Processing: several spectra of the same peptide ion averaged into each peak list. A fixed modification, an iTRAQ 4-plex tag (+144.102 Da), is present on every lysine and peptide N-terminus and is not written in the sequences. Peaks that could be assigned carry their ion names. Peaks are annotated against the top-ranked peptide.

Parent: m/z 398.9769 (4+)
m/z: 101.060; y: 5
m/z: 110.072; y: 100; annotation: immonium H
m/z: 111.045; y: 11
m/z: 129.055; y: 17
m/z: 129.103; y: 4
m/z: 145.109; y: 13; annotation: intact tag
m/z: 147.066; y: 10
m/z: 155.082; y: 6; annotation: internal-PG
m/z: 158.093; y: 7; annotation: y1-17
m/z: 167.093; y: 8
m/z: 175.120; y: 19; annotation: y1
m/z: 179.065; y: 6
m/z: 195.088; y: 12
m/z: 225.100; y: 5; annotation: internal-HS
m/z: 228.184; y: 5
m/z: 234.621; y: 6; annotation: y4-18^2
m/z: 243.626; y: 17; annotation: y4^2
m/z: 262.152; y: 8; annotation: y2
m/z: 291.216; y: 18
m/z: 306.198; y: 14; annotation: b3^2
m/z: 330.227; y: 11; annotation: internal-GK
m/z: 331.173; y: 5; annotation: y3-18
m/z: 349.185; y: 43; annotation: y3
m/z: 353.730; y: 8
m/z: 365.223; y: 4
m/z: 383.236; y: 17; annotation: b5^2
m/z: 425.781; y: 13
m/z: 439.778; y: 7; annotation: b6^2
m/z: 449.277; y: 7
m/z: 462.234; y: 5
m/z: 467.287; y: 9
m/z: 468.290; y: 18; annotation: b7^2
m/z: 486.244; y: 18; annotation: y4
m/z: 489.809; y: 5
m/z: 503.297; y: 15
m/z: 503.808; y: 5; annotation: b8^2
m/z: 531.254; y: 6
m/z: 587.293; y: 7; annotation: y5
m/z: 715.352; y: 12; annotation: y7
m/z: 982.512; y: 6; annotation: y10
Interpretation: HGKPGIGATHSSR
Confidence: firm
Other candidates: none
Formula: C62[13C]6H113N23[15N]2O19 | Calculated monoisotopic mass: 1591.8787 Da | Explained intensity: 67% | Backbone bonds with an ion: 9 of 12

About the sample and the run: Sample: Plasmodium falciparum. Ions fragmented via HCD.